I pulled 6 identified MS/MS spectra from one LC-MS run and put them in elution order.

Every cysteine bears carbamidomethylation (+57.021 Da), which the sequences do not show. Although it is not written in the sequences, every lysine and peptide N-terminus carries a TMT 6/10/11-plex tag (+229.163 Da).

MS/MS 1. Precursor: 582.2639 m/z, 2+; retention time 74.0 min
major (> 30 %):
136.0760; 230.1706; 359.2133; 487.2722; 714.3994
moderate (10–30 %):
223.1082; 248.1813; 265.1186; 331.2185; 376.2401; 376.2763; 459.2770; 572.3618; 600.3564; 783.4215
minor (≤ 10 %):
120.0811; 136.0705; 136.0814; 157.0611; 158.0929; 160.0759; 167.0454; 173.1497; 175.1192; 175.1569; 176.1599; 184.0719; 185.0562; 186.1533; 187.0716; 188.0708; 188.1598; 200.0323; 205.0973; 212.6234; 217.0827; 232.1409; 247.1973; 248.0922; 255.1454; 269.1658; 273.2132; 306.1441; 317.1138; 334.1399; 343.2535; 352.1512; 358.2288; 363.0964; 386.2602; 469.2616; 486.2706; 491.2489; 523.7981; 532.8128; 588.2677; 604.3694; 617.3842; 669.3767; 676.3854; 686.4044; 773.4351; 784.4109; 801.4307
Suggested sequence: EQLNSYT(ph) (0.99)
Interpreted peaks: 200.0323 -> y1 | 363.0964 -> y2 | 359.2133 -> b1 | 487.2722 -> b2 | 600.3564 -> b3 | 714.3994 -> b4 | 801.4307 -> b5 | 265.1186 -> y2-H3PO4 | 352.1512 -> y3-H3PO4 | 469.2616 -> b2-H2O | 783.4215 -> b5-H2O | 784.4109 -> b5-NH3 | 331.2185 -> a1 | 459.2770 -> a2 | 572.3618 -> a3 | 686.4044 -> a4 | 773.4351 -> a5 | 136.0760 -> imm. Y | 230.1706 -> cleaved tag

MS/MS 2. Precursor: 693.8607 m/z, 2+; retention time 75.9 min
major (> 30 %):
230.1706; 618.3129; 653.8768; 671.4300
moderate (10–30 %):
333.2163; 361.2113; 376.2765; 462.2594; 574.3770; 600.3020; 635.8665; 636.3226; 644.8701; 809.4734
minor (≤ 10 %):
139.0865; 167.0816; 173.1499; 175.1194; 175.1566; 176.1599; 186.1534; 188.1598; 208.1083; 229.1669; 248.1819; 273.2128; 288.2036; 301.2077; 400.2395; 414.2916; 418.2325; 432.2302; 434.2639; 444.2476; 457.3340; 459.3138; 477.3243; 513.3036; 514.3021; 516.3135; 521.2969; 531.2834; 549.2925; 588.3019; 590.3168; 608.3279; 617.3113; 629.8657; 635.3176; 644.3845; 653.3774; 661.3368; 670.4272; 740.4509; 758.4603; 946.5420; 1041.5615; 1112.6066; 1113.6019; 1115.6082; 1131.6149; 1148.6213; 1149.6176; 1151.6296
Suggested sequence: MTSS(ph)PPTK (0.95); MTS(ph)SPPTK (0.05)
The site of the modification is ambiguous.
Interpreted peaks (first sequence): 376.2765 -> y1 | 477.3243 -> y2 | 574.3770 -> y3 | 671.4300 -> y4 | 361.2113 -> b1 | 462.2594 -> b2 | 549.2925 -> b3 | 459.3138 -> y2-H2O | 740.4509 -> y5-H3PO4 | 444.2476 -> b2-H2O | 531.2834 -> b3-H2O | 618.3129 -> b4-H3PO4 | 333.2163 -> a1 | 434.2639 -> a2 | 521.2969 -> a3 | 644.8701 -> precursor-H3PO4(2+) | 230.1706 -> cleaved tag

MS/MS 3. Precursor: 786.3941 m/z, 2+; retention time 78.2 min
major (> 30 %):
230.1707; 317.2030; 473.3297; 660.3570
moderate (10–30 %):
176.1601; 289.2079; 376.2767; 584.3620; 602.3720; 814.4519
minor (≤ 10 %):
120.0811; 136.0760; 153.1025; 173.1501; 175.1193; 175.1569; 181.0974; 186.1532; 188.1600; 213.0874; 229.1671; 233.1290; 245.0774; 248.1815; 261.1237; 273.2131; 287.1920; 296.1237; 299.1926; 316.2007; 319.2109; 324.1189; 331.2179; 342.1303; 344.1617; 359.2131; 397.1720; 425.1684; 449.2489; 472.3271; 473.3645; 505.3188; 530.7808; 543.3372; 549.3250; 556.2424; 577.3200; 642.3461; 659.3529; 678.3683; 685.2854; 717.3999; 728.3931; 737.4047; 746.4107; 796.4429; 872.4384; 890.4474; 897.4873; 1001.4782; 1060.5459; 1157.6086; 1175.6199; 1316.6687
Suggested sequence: SPYT(ph)PDEPK (0.99)
Interpreted peaks: 376.2767 -> y1 | 473.3297 -> y2 | 602.3720 -> y3 | 717.3999 -> y4 | 814.4519 -> y5 | 317.2030 -> b1 | 577.3200 -> b3 | 584.3620 -> y3-H2O | 796.4429 -> y5-H2O | 897.4873 -> y6-H3PO4 | 449.2489 -> y6-H3PO4(2+) | 1060.5459 -> y7-H3PO4 | 530.7808 -> y7-H3PO4(2+) | 1157.6086 -> y8-H3PO4 | 660.3570 -> b4-H3PO4 | 872.4384 -> b6-H3PO4 | 1001.4782 -> b7-H3PO4 | 289.2079 -> a1 | 549.3250 -> a3 | 737.4047 -> precursor-H3PO4(2+) | 213.0874 -> int(PD) | 233.1290 -> int(PY-CO) | 245.0774 -> int(DE) | 261.1237 -> int(PY) | 324.1189 -> int(PDE-H2O) | 342.1303 -> int(PDE) | 136.0760 -> imm. Y | 230.1707 -> cleaved tag

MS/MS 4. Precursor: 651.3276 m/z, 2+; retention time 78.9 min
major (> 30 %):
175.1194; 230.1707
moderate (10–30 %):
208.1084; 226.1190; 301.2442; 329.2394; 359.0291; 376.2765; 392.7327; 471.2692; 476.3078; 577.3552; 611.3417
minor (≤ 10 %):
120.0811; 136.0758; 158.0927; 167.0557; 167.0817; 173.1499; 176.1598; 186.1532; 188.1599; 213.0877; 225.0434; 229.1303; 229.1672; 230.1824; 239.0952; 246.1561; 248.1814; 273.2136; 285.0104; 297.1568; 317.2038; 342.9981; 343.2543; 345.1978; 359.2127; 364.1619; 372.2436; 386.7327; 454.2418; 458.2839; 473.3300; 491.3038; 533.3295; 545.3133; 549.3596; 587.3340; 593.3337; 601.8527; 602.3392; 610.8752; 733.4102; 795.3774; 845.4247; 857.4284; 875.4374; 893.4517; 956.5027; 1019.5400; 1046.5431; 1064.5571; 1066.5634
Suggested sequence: VFTSS(ph)PQAR (0.85); VFTS(ph)SPQAR (0.10)
The site of the modification is ambiguous.
Interpreted peaks (first sequence): 175.1194 -> y1 | 246.1561 -> y2 | 471.2692 -> y4 | 329.2394 -> b1 | 476.3078 -> b2 | 577.3552 -> b3 | 158.0927 -> y1-NH3 | 229.1303 -> y2-NH3 | 454.2418 -> y4-NH3 | 875.4374 -> y8-H3PO4 | 733.4102 -> b5-H3PO4 | 301.2442 -> a1 | 549.3596 -> a3 | 602.3392 -> precursor-H3PO4(2+) | 297.1568 -> int(PQA) | 120.0811 -> imm. F | 230.1707 -> cleaved tag

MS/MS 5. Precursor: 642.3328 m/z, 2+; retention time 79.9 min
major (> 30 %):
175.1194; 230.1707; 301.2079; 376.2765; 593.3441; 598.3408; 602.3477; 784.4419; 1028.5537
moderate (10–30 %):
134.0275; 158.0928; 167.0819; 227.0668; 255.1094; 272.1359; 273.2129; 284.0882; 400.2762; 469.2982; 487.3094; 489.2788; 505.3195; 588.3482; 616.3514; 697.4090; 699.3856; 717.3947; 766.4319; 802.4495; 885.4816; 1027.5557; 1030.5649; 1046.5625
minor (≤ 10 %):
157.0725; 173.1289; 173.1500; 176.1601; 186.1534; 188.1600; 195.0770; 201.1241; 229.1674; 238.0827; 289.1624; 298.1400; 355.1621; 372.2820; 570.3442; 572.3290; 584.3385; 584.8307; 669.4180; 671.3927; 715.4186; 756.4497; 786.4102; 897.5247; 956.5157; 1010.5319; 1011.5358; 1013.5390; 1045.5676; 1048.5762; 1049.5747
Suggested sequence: AVS(ph)EVSINR (0.98)
Interpreted peaks: 175.1194 -> y1 | 289.1624 -> y2 | 489.2788 -> y4 | 588.3482 -> y5 | 717.3947 -> y6 | 301.2079 -> b1 | 400.2762 -> b2 | 158.0928 -> y1-NH3 | 272.1359 -> y2-NH3 | 699.3856 -> y6-H2O | 786.4102 -> y7-H3PO4 | 885.4816 -> y8-H3PO4 | 469.2982 -> b3-H3PO4 | 598.3408 -> b4-H3PO4 | 697.4090 -> b5-H3PO4 | 784.4419 -> b6-H3PO4 | 897.5247 -> b7-H3PO4 | 273.2129 -> a1 | 372.2820 -> a2 | 593.3441 -> precursor-H3PO4(2+) | 173.1289 -> int(SI-CO) | 201.1241 -> int(SI) | 230.1707 -> cleaved tag

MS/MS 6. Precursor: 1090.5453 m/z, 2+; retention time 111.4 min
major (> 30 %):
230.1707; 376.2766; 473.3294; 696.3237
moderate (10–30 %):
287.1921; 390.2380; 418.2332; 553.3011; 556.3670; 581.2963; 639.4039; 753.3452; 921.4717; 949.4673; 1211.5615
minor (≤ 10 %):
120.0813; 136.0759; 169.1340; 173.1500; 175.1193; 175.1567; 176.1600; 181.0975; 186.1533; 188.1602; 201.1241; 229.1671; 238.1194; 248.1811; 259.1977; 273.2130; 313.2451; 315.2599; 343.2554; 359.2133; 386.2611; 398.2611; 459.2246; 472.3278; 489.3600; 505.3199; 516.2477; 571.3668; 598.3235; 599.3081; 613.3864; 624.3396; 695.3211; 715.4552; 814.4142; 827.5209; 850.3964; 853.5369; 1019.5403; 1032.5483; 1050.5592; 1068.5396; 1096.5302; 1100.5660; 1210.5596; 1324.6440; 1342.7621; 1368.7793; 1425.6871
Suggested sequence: GMYDGPVFDLTTT(ph)PK (0.90); GMYDGPVFDLTT(ph)TPK (0.05)
The site of the modification is ambiguous.
Interpreted peaks (first sequence): 376.2766 -> y1 | 473.3294 -> y2 | 287.1921 -> b1 | 418.2332 -> b2 | 581.2963 -> b3 | 696.3237 -> b4 | 753.3452 -> b5 | 850.3964 -> b6 | 949.4673 -> b7 | 1096.5302 -> b8 | 1211.5615 -> b9 | 1324.6440 -> b10 | 1425.6871 -> b11 | 556.3670 -> y3-H3PO4 | 259.1977 -> a1 | 390.2380 -> a2 | 553.3011 -> a3 | 921.4717 -> a7 | 1068.5396 -> a8 | 459.2246 -> int(PVFD) | 120.0813 -> imm. F | 136.0759 -> imm. Y | 230.1707 -> cleaved tag

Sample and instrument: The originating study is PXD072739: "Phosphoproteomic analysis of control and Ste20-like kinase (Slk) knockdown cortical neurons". Species of origin: Mus musculus. The study asks which phosphorylation sites in mouse cortical neurons depend on the kinase SLK. Cultured neurons were transduced with control or shRNA against Slk lentivirus (5 replicates each), TMT10plex-labelled, combined, phospho-enriched and fractionated, so each run holds all conditions mixed. Sample conditions: material: cultured cortical neurons; time: 14-15 days in vitro; medium: Basal Medium Eagle with B-27, FBS, glucose, L-glutamine; extract: phosphopeptide enrichment; mixed conditions: control vector (channels 126-128C) and Slk knockdown shRNA (channels 129N-131). Enzyme: trypsin. The peptide ions were fragmented by HCD; the mass spectrometer was Q Exactive.